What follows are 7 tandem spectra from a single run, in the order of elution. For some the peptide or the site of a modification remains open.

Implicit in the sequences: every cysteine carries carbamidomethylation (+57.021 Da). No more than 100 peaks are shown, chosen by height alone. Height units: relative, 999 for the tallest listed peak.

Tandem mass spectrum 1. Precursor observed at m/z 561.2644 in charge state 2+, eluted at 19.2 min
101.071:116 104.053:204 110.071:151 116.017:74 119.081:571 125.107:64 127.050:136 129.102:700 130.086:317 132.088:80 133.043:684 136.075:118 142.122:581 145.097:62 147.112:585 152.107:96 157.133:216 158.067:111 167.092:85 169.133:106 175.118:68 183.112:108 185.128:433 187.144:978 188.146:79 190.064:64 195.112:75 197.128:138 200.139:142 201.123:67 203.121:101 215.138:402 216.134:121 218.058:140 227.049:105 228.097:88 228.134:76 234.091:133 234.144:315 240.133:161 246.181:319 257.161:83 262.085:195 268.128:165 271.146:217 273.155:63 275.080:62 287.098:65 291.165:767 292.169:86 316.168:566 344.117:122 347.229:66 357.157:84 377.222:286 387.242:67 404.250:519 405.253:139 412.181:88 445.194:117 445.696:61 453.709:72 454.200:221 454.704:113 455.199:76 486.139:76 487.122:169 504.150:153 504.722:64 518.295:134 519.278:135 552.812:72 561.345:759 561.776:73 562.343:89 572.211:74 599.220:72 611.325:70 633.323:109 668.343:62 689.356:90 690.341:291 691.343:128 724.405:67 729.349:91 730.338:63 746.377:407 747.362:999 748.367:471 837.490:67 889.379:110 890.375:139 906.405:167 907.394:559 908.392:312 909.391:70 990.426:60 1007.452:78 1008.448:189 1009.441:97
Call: ITCGGNN[Deamidated]IGSK, moderate or ITCGGN[Deamidated]NIGSK, very weak
Observed mass: 1120.514 Da
What each peak is (first sequence):
147.11  y(1)
234.14  y(2)
291.17  y(3)
404.25  y(4)
519.28  y(5)
633.32  y(6)
690.34  y(7)
747.36  y(8)
907.39  y(9)
454.20  y(9)^2
1008.45  y(10)
504.72  y(10)^2
215.14  b(2)
129.10  y(1)-18
130.09  y(1)-17
216.13  y(2)-18
273.16  y(3)-18
729.35  y(8)-18
730.34  y(8)-17
889.38  y(9)-18
890.38  y(9)-17
445.19  y(9)-18^2
990.43  y(10)-18
197.13  b(2)-18
357.16  b(3)-18
187.14  a(2)
190.06  internal CG-28
218.06  internal CG
234.09  internal TC-28
262.09  internal TC
275.08  internal CGG
287.10  internal GNN[Deamidated]
344.12  internal GGNN[Deamidated]
133.04  imm. C(cam)
188.15  a(2) iso1
292.17  y(3) iso1
405.25  y(4) iso1
445.70  y(9)-18^2 iso1
454.70  y(9)^2 iso1
691.34  y(7) iso1
748.37  y(8) iso1
908.39  y(9) iso1
909.39  y(9) iso2

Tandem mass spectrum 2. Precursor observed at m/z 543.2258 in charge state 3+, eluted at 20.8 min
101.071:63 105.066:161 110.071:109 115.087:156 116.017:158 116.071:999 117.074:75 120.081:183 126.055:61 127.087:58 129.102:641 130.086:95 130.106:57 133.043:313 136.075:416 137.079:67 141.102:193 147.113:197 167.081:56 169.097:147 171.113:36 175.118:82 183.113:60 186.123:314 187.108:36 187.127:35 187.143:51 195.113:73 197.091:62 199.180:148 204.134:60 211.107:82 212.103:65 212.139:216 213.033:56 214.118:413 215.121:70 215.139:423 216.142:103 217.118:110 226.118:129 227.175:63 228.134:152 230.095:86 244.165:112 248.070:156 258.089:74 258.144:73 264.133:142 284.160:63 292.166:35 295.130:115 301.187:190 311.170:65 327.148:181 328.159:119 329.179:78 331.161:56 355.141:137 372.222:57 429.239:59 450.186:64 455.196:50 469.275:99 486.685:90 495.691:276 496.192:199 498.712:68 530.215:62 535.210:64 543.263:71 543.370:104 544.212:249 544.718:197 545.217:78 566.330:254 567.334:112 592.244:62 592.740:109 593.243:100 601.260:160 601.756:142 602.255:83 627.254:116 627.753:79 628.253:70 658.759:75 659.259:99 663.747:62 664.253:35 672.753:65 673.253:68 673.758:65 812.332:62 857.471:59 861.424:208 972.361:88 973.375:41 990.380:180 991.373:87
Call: SCDKTHTCPPCPAP, very strong
Explained intensity: 27% | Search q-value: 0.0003 | Observed mass: 1626.656 Da
What each peak is:
116.07  y(1)
187.11  y(2)
284.16  y(3)
248.07  b(2)
592.24  b(5)
990.38  b(8)
495.69  b(8)^2
592.74  b(10)^2
672.75  b(11)^2
169.10  y(2)-18
812.33  b(7)-18
972.36  b(8)-18
486.69  b(8)-18^2
535.21  b(9)-18^2
663.75  b(11)-18^2
355.14  internal CPP
110.07  imm. H
133.04  imm. C(cam)
117.07  y(1) iso1
496.19  b(8)^2 iso1
593.24  b(10)^2 iso1
664.25  b(11)-18^2 iso1
673.25  b(11)^2 iso1
673.76  b(11)^2 iso2

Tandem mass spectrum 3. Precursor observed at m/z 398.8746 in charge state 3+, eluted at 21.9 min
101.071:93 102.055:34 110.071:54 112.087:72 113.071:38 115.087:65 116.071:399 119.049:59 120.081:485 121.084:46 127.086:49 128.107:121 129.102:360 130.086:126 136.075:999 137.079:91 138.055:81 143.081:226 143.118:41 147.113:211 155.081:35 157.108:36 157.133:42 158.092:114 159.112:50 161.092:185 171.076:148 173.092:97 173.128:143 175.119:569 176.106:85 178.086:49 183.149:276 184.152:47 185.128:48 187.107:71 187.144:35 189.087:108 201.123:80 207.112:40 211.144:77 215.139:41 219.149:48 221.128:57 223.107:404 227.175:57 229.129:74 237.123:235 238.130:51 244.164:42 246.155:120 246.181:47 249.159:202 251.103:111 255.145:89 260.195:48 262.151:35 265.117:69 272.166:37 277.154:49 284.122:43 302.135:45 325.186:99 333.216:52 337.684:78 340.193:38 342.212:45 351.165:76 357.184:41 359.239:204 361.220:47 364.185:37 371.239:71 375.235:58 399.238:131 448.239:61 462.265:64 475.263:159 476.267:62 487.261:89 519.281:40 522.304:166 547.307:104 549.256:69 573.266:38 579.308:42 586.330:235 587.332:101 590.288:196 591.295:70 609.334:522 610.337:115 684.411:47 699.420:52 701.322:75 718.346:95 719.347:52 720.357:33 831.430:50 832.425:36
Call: VTYLQN[Deamidated]GKDR, very strong
Explained intensity: 28% | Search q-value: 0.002 | Observed mass: 1193.602 Da
What each peak is:
175.12  y(1)
475.26  y(4)
590.29  y(5)
718.35  y(6)
831.43  y(7)
201.12  b(2)
364.19  b(3)
157.11  y(1)-18
158.09  y(1)-17
229.13  y(4)-18^2
573.27  y(5)-17
701.32  y(6)-17
351.17  y(6)-17^2
173.13  a(2)
101.07  imm. Q
112.09  imm. R-17
136.08  imm. Y
137.08  imm. Y iso1
476.27  y(4) iso1
591.30  y(5) iso1
719.35  y(6) iso1
720.36  y(6) iso2

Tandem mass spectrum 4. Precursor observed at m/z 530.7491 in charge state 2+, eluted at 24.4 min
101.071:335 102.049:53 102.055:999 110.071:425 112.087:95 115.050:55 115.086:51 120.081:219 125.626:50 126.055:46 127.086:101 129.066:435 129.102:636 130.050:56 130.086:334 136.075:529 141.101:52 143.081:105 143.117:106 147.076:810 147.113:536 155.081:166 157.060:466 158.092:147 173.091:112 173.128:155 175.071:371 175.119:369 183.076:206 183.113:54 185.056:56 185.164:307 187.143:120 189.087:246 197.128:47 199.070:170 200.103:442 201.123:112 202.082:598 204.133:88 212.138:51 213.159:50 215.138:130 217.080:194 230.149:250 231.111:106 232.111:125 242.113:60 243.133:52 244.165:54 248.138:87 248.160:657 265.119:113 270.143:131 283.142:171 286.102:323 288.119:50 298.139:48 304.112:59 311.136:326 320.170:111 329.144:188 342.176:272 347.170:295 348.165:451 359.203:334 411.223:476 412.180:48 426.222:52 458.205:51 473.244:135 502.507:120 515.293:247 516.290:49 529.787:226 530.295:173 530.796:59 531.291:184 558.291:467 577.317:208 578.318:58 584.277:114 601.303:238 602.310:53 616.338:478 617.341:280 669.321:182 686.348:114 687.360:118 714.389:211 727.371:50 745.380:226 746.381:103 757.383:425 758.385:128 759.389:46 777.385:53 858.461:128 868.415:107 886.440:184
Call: SSEAQFYTK, very strong
Explained intensity: 45% | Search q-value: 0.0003 | Observed mass: 1059.484 Da
What each peak is:
147.11  y(1)
248.16  y(2)
411.22  y(3)
558.29  y(4)
686.35  y(5)
757.38  y(6)
175.07  b(2)
304.11  b(3)
129.10  y(1)-18
130.09  y(1)-17
230.15  y(2)-18
669.32  y(5)-17
868.42  y(7)-18
157.06  b(2)-18
286.10  b(3)-18
147.08  a(2)
288.12  internal SEA
311.14  internal EAQ-18
329.14  internal EAQ
347.17  internal AQF
101.07  imm. Q
102.06  imm. E
120.08  imm. F
136.08  imm. Y
758.39  y(6) iso1
759.39  y(6) iso2

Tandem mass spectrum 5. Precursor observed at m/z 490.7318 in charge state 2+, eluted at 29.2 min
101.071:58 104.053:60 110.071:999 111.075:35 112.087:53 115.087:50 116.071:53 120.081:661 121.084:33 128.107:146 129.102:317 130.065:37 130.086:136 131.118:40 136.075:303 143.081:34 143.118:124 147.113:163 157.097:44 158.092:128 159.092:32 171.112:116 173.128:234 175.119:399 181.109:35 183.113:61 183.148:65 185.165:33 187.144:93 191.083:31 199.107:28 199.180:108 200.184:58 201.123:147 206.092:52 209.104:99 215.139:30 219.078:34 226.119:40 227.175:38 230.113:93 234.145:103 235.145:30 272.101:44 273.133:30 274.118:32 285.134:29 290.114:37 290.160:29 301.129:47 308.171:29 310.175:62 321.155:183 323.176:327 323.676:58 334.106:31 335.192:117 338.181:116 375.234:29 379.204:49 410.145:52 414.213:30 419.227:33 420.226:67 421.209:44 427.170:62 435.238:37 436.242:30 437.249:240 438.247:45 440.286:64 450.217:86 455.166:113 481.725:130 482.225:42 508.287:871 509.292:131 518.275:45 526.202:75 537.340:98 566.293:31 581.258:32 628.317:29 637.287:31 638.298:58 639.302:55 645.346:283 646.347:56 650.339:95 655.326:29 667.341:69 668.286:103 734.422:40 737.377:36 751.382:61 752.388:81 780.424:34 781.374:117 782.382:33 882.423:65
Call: unidentified
Observed mass: 979.449 Da

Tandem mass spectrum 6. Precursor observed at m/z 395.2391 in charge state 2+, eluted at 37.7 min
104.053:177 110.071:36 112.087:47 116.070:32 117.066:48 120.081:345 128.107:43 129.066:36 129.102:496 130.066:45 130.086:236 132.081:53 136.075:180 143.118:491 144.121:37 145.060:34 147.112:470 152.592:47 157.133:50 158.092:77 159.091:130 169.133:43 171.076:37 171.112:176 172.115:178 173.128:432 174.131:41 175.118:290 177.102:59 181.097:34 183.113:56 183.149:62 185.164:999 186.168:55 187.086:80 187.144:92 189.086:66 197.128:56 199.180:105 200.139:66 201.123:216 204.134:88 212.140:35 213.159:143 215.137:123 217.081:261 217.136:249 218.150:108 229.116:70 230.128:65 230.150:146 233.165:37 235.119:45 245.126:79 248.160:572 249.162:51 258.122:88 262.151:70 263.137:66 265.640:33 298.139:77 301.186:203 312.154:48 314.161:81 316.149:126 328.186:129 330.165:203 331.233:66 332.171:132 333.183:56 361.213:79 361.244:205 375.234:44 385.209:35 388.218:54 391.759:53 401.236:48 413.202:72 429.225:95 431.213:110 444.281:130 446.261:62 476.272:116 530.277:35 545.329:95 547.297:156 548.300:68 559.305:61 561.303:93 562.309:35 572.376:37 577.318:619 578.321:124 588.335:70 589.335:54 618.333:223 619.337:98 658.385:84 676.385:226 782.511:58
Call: LVTDLTK, strong
Explained intensity: 40% | Observed mass: 788.464 Da
What each peak is:
147.11  y(1)
248.16  y(2)
361.24  y(3)
476.27  y(4)
577.32  y(5)
676.39  y(6)
213.16  b(2)
129.10  y(1)-18
130.09  y(1)-17
230.15  y(2)-18
230.13  y(4)-17^2
559.31  y(5)-18
185.16  a(2)
298.14  internal VTD-18
312.15  internal TDL-18
316.15  internal VTD
330.17  internal TDL
431.21  internal TDLT
186.17  a(2) iso1
249.16  y(2) iso1
578.32  y(5) iso1

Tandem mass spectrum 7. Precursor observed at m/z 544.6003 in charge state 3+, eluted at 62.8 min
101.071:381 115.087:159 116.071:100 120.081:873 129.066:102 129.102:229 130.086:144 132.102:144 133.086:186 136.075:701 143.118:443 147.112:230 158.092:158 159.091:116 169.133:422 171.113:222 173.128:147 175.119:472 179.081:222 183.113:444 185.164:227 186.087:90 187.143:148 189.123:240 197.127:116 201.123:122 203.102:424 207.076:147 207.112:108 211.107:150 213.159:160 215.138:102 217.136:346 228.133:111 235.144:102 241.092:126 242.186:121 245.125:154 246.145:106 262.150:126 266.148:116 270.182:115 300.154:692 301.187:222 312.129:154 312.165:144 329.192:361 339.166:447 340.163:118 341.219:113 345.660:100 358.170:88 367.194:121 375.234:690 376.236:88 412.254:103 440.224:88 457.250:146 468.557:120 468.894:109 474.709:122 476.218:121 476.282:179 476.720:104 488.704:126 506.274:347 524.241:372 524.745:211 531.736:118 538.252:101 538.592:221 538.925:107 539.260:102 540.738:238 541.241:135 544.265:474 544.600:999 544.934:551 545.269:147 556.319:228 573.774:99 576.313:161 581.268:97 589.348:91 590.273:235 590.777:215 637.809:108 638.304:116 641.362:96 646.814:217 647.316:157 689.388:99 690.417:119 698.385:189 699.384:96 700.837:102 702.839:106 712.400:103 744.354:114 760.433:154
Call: KLSPSDRQVPHSSR and a calcium ion in place of two protons (+37.947 Da), position not fixed by the fragments, very weak
Observed mass: 1630.779 Da
What each peak is:
175.12  y(1)
262.15  y(2)
242.19  b(2)
158.09  y(1)-17
245.13  y(2)-17
538.59  p-18^3
544.60  p^3
101.07  imm. Q
538.93  p-18^3 iso1
539.26  p-18^3 iso2
544.93  p^3 iso1
545.27  p^3 iso2

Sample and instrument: The study's record names Mycobacterium tuberculosis and Homo sapiens. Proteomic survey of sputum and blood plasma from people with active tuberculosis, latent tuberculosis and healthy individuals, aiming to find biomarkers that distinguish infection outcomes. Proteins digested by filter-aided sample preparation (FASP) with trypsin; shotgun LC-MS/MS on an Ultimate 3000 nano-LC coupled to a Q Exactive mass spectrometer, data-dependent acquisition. The sample: extract: FASP tryptic digest. Enzyme used for proteolysis: trypsin. Which instrument and fragmentation? Q Exactive and HCD.